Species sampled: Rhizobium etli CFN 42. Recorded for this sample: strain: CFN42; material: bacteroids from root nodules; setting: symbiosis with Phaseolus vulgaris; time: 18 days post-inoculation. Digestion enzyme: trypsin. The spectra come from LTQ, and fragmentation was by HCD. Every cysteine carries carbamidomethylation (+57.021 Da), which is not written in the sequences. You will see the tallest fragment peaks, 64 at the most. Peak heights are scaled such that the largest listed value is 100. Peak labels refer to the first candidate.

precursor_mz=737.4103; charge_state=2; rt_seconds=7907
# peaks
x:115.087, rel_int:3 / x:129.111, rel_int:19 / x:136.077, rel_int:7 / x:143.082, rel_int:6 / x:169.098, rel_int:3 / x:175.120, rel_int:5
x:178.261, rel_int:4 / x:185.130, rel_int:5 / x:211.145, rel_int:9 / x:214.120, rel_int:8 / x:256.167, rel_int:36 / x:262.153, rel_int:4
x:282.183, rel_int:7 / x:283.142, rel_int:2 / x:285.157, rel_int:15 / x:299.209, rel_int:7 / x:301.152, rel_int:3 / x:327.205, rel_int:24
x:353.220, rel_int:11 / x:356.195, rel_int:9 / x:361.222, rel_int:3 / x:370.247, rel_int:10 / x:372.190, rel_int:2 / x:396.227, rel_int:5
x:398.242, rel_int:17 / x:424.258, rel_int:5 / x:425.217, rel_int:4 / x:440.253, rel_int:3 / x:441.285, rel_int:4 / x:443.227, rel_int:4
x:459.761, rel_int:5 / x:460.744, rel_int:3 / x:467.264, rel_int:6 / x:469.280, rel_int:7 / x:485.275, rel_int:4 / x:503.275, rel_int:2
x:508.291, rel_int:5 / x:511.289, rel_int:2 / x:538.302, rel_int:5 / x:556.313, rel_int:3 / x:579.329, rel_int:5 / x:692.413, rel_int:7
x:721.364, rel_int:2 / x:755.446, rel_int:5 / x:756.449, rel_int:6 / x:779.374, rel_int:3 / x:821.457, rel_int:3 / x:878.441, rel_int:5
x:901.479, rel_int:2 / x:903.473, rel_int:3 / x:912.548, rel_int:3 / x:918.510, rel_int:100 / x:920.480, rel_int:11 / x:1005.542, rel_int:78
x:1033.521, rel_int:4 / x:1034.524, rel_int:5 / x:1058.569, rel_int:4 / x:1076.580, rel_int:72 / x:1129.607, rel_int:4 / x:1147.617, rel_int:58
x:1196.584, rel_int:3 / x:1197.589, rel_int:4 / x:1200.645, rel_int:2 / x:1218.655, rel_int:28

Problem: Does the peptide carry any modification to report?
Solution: Modifications to report: none.

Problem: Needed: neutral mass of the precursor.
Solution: Neutral mass: 1472.806 Da; formula: (m/z − 1.00728) × 2.

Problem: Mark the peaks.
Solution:
175.12	y1 +R
262.15	y2 +S
361.22	y3 +V
508.29	y4 +F
579.33	y5 +A
692.41	y6 +L
821.46	y7 +E
918.51	y8 +P
459.76	y8++
1005.54	y9 +S
503.28	y9++
1076.58	y10 +A
1147.62	y11 +A
1218.66	y12 +A
143.08	b2 +AA
256.17	b3 +L
327.21	b4 +A
398.24	b5 +A
469.28	b6 +A
556.31	b7 +S
901.48	y8-NH3
1058.57	y10-H2O
1129.61	y11-H2O
1200.65	y12-H2O
538.30	b7-H2O
115.09	a2
299.21	a4
370.25	a5
441.29	a6
185.13	int. AL
214.12	int. AAA
301.15	int. AAAS

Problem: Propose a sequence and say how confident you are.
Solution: AALAAASPELAFVSR, probability 0.99

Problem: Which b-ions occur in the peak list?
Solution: b2, b3, b4, b5, b6 and b7.

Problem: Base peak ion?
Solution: The peak at m/z 918.510 belongs to y8, i.e. the last 8 residues (PELAFVSR), charge 1+.